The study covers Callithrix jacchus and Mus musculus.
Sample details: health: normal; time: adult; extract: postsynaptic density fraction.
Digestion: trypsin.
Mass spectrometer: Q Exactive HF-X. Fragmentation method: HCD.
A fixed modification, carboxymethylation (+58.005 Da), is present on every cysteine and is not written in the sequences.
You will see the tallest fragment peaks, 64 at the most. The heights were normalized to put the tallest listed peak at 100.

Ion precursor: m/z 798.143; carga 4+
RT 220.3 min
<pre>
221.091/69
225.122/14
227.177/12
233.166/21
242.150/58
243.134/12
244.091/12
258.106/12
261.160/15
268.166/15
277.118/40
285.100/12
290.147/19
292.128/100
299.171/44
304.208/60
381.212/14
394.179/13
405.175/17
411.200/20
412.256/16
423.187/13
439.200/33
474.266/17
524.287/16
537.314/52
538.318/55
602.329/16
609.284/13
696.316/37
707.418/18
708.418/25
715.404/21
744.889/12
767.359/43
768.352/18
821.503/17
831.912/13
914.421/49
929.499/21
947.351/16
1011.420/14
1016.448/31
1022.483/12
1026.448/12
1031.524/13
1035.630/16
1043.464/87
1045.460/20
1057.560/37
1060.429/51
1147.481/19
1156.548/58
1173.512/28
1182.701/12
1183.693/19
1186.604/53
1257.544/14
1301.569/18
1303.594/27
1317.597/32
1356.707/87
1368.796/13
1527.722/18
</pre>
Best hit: M[Oxidation]HAAYIRPGGVHQDLPLGLMDDIYEFSK
Confidence: about even, 60%
Precursor neutral mass: 3188.543 Da
Peak annotations: 381.212 y(3), 1016.448 y(8), 1147.481 y(9), 1317.597 y(11), 1527.722 y(13), 285.100 b(2), 831.912 b(15) 2+
Probably co-isolated: GYAFIEFASFEDAK (2+), giving 221.091 b(2), 292.128 b(3), 609.284 y(5), 696.316 y(6), 914.421 y(8), 1043.464 y(9), 1156.548 y(10)